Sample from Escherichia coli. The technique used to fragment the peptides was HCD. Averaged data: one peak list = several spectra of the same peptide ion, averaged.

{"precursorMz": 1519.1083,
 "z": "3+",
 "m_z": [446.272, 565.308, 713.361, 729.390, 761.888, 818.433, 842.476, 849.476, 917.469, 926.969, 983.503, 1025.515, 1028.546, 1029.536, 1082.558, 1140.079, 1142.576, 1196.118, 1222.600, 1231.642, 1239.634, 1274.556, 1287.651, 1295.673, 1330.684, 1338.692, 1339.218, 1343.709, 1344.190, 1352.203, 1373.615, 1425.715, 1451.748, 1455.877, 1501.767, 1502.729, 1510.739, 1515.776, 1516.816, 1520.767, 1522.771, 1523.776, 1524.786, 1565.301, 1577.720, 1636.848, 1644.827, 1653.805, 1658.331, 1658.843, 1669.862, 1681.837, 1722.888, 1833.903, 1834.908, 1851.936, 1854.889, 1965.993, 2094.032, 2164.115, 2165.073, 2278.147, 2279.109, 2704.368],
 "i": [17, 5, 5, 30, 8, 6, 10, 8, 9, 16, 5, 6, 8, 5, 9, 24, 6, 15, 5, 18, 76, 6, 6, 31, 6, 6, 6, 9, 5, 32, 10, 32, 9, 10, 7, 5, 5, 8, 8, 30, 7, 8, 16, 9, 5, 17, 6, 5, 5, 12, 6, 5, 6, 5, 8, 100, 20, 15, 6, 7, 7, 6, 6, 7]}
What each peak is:
| m/z | ion |
|---|---|
| 446.272 | y_4 |
| 729.390 | y_7 +PAD |
| 842.476 | y_8 +L |
| 1028.546 | y_10 +GE |
| 1142.576 | y_11 +N |
| 1239.634 | y_12 +P |
| 1425.715 | y_13 +W |
| 713.361 | y_13++ |
| 1524.786 | y_14 +V |
| 1653.805 | y_15 +E |
| 1851.936 | y_17 +PT |
| 1352.203 | y_25++ |
| 1516.816 | y_28++ +LSE |
| 565.308 | b_6 |
| 849.476 | b_8 +QR |
| 1523.776 | b_14 |
| 1636.848 | b_15 +L |
| 926.969 | b_17++ +SE |
| 2164.115 | b_20 +PTL |
| 1082.558 | b_20++ |
| 2279.109 | b_21 +D |
| 1140.079 | b_21++ |
| 2704.368 | b_25 |
| 1451.748 | b_27++ +PT |
| 1658.843 | b_30++ +EVW |
| 1222.600 | y_12-NH3 |
| 1833.903 | y_17-H2O |
| 917.469 | y_17-H2O++ |
| 1834.908 | b_17-H2O |
| 1287.651 | b_24-NH3++ |
| 1343.709 | b_25-H2O++ |
| 1344.190 | b_25-NH3++ |
| 2278.147 | precursor++ |
| 1029.536 | y_10 M+1 |
Interpretation: VTGGLHQRPEYN[+0.9840]VALSEPTLDLAQLPTEVWPNGELPADLASR [high, 85%]
Chemical formula: C202H316N54O66
Monoisotopic mass: 4554.3031 Da
Species: Escherichia coli